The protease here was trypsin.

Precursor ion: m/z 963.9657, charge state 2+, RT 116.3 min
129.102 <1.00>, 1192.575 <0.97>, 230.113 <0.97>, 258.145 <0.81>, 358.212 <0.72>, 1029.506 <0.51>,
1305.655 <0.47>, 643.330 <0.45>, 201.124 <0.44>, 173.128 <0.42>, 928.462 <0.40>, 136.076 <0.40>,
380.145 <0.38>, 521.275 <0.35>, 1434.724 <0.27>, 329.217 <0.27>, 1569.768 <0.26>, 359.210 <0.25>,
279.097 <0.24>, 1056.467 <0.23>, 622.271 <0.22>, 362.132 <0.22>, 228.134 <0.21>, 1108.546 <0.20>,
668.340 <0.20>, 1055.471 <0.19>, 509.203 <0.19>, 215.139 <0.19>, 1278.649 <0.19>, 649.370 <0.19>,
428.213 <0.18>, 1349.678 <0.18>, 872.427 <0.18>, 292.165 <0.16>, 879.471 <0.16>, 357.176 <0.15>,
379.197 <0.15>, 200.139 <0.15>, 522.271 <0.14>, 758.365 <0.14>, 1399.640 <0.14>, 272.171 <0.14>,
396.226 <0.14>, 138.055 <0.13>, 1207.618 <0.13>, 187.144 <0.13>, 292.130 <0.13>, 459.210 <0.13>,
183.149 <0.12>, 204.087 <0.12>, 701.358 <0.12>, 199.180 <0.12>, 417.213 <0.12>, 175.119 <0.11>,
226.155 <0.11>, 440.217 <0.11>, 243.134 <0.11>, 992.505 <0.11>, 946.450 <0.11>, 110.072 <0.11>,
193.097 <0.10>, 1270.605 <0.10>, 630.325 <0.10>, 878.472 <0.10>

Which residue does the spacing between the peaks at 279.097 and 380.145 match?
Peak-to-peak difference 101.048; matches threonine (T), residue mass 101.048.

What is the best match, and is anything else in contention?
YDTLEIYTGLDFHSPR - confident, 99%

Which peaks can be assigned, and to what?
y10 1192.575 | y9 1029.506 | y11 1305.655 | y5 643.330 | y8 928.462 | imm. Y 136.076 | b3 380.145 | b2 279.097 | b5 622.271 | b3-H2O 362.132 | y6 758.365 | y2 272.171 | internal-DTLE 459.210 | y1 175.119 | imm. H 110.072

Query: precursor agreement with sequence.
Computed m/z 963.9652, giving +0.5 ppm error.

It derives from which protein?
Cubilin (Cubn, Q9JLB4), residues 1446 to 1461.

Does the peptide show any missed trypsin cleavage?
None.

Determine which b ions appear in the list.
b2, b3 and b5.